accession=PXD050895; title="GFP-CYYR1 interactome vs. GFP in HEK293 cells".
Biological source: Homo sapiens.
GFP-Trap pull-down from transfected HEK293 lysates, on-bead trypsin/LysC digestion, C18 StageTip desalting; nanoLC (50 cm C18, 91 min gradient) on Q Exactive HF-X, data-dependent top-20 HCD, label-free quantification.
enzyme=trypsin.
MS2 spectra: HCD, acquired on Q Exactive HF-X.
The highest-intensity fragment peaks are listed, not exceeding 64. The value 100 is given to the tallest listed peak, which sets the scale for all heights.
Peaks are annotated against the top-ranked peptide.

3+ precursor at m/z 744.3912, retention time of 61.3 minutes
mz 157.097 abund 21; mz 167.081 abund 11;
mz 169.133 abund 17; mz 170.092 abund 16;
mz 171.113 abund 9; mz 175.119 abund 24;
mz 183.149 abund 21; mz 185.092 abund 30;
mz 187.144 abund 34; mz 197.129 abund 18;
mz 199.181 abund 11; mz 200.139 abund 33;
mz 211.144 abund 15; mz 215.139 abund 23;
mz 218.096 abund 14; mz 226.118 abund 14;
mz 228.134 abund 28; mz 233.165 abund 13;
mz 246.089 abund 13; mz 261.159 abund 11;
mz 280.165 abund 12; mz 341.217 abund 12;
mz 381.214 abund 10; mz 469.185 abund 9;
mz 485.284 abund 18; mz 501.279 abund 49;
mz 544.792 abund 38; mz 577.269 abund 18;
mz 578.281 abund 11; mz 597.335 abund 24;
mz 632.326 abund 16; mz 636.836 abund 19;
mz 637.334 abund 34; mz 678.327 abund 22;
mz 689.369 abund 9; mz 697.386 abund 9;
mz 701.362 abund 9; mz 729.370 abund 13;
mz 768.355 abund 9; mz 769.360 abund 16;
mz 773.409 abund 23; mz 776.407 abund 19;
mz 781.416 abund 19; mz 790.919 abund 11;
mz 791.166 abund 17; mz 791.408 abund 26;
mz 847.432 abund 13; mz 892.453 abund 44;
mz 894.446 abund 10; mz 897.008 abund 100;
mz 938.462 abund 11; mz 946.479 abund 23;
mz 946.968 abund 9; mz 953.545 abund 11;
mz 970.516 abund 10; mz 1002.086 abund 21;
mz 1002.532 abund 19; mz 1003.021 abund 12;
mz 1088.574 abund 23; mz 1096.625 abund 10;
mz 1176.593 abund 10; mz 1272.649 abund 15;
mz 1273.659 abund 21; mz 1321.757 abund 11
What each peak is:
* 175.119 = y1
* 1002.532 = y17++
* 228.134 = b2
* 341.217 = b3
* 200.139 = a2
Peptide call: NLIEQLEQDKGM(+15.99)VIAETKR [low]
Observed mass: 2230.152 Da